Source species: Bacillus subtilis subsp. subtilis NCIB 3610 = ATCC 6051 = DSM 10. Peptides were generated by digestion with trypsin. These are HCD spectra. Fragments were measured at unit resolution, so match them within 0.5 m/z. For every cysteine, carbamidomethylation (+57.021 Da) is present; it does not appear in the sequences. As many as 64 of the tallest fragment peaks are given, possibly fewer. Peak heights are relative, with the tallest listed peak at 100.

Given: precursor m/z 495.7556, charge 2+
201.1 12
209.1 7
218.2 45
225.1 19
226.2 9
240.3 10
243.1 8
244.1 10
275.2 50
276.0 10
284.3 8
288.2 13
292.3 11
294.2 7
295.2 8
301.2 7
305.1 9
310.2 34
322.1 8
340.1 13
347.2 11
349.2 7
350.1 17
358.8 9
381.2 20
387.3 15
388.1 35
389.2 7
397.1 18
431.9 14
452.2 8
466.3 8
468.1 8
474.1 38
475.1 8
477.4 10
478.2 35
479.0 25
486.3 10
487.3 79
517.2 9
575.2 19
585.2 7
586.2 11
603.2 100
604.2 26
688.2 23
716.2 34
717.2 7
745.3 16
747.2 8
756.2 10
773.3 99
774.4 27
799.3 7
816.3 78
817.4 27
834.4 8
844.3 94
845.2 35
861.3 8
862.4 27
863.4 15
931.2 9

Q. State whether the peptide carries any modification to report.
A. No reportable modification.

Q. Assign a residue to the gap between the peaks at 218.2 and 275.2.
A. The peaks are 57.0 apart, matching glycine (G) with residue mass 57.0.

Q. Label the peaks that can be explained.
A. 218.2 y_2+, 275.2 y_3+, 388.1 y_4+, 517.2 y_5+, 834.4 y_8+, 474.1 b_4+, 603.2 b_5+, 716.2 b_6+, 773.3 b_7+, 387.3 b_7++, 844.3 b_8+, 201.1 y_2-NH3+, 585.2 b_5-H2O+, 586.2 b_5-NH3+, 756.2 b_7-NH3+, 575.2 a_5+, 745.3 a_7+, 389.2 y_4+ isotope, 475.1 b_4+ isotope, 604.2 b_5+ isotope, 717.2 b_6+ isotope, 774.4 b_7+ isotope, 845.2 b_8+ isotope

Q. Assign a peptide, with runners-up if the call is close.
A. RMGEELGAK
Match confidence: confident

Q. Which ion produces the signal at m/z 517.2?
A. mz=517.2; ion=y_5+; description=the last 5 residues (ELGAK), charge 1+

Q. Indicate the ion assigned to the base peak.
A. m/z 603.2 is identified as b_5+, representing the first 5 residues (RMGEE), charge 1+.

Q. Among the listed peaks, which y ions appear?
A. y2, y3, y4, y5 and y8.